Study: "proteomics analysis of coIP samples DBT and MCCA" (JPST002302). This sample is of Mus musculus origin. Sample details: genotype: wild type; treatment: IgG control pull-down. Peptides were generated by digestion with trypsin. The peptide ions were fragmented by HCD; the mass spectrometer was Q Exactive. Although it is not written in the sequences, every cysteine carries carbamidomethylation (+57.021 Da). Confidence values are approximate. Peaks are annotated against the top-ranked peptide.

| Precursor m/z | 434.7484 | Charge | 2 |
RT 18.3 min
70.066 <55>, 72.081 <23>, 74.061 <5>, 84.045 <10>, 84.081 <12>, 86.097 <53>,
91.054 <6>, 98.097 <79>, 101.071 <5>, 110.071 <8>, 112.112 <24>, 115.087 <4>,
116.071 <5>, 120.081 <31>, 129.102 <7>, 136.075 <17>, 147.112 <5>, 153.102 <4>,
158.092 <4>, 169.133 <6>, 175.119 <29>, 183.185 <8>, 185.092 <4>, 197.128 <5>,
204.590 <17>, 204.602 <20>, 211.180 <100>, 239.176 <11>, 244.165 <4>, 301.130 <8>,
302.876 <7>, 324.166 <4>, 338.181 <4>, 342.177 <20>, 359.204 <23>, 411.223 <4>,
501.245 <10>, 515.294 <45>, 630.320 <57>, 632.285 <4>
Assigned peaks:
y1 +R: 175.12
y3 +PS: 359.20
y5 +GV: 515.29
y6 +D: 630.32
b2 +(+26)-LV: 239.18
b4 +DG: 411.22
y1-NH3: 158.09
y3-NH3: 342.18
a1: 112.11
a2: 211.18
int VP-CO: 169.13
int PS: 185.09
int VP: 197.13
Imm-P: 70.07
Imm-V: 72.08
Imm-L/I: 86.10
Peptide candidates:
* (+26)-LVDGVPSR (confidence 85%)
* other (confidence 15%)
Mods: an acetaldehyde adduct on the N-terminus; Theoretical neutral mass: 867.4814 Da; Explained intensity: 62%; Bond coverage: 5 of 7; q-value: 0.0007; Order taken from the database: L1-V2, P6-S7